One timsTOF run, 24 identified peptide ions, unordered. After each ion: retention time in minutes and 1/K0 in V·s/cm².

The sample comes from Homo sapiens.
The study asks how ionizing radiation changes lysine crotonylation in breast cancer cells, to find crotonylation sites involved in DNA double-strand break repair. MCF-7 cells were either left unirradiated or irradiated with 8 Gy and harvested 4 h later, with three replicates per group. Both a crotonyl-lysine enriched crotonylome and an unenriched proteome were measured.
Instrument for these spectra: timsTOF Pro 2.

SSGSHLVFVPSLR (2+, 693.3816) RT 36.9 min; 1/K0 = 0.993
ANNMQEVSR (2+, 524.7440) RT 0.6 min; 1/K0 = 0.845
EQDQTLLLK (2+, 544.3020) RT 22.7 min; 1/K0 = 0.912
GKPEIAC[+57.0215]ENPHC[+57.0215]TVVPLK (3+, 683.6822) RT 19.0 min; 1/K0 = 0.914
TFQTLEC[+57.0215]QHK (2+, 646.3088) RT 7.1 min; 1/K0 = 0.962
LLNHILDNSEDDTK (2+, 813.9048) RT 24.3 min; 1/K0 = 1.077
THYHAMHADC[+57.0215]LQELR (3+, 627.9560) RT 10.5 min; 1/K0 = 0.863
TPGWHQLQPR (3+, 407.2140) RT 12.3 min; 1/K0 = 0.763
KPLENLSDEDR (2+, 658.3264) RT 7.6 min; 1/K0 = 0.959
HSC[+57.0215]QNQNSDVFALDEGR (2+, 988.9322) RT 20.4 min; 1/K0 = 1.131
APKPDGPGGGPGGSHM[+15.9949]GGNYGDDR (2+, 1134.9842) RT 5.5 min; 1/K0 = 1.178
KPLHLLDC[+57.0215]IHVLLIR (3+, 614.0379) RT 58.4 min; 1/K0 = 0.899
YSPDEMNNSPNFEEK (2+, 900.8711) RT 22.9 min; 1/K0 = 1.116
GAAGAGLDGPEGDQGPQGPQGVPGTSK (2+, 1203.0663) RT 24.9 min; 1/K0 = 1.234
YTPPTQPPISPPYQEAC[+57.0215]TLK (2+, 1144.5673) RT 45.7 min; 1/K0 = 1.256
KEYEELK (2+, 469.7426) RT 6.8 min; 1/K0 = 0.834
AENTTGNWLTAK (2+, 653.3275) RT 21.5 min; 1/K0 = 0.955
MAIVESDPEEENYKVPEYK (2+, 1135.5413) RT 35.7 min; 1/K0 = 1.250
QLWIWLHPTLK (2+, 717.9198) RT 61.3 min; 1/K0 = 1.037
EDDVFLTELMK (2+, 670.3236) RT 66.9 min; 1/K0 = 0.947
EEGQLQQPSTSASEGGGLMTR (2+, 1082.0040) RT 25.3 min; 1/K0 = 1.187
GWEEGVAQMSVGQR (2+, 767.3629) RT 35.4 min; 1/K0 = 1.052
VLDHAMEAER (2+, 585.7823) RT 7.3 min; 1/K0 = 0.924
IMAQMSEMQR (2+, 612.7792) RT 17.4 min; 1/K0 = 0.920